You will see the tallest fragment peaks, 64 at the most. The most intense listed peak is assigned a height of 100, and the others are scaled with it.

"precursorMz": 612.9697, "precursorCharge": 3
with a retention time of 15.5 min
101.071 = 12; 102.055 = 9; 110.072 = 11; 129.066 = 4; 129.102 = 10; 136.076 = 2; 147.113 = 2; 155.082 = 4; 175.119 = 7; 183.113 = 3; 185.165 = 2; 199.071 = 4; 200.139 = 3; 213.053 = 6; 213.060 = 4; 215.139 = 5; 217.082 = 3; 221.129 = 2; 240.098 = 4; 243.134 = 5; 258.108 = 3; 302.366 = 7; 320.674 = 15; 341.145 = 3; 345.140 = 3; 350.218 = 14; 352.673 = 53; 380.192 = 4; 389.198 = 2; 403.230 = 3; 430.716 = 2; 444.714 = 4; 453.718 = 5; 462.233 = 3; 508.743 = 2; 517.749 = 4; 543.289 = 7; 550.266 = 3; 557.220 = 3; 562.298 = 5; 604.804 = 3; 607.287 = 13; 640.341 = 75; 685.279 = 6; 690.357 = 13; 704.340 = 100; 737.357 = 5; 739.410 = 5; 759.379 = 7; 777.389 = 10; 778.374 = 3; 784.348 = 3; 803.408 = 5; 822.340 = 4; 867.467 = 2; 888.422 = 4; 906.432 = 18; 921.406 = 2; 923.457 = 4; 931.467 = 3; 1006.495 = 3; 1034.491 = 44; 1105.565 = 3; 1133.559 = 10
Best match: LVHPDQSEQVPGM(+15.99)VER, probability 99%
Mods: oxidation on M13; Share of listed intensity explained: 86%; Cleavages seen: 11 of 15; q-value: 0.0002; From protein: Small ribosomal subunit protein bS6 (rpsF, Q5ZV48); Location: 9-24
Peak assignments:
ion	m/z
y6	704.340
y6-CH4SO	640.341
y6(2+)	352.673
b9	1034.491
b8	906.432
y6-CH4SO(2+)	320.674
b3	350.218
y5	607.287
b6	690.357
Imm-Q	101.071
Imm-H	110.072
b10	1133.559
b7	777.389
Imm-E	102.055
b7-H2O	759.379
y5-CH4SO	543.289
y1	175.119
PDQSEQ internal	685.279
y7	803.408
b5	562.298
y7-CH4SO	739.410
b8(2+)	453.718
b7-H2O(2+)	380.192
EQ-H2O internal	240.098
b9(2+)	517.749
SE-H2O internal	199.071
b8-H2O(2+)	444.714
b8-H2O	888.422
PG internal	155.082
y4	550.266
a10	1105.565
SE internal	217.082
QSE internal	345.140
PDQ internal	341.145
PDQSE internal	557.220
y8	931.467
EQ internal	258.108
a9	1006.495
y3	403.230
b9-H2O(2+)	508.743
a2	185.165
y8-CH4SO	867.467
b7(2+)	389.198

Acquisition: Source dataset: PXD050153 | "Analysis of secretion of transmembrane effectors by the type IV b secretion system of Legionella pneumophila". Organism(s): Legionella pneumophila. Protein cleavage by trypsin. Acquired on Q Exactive with HCD.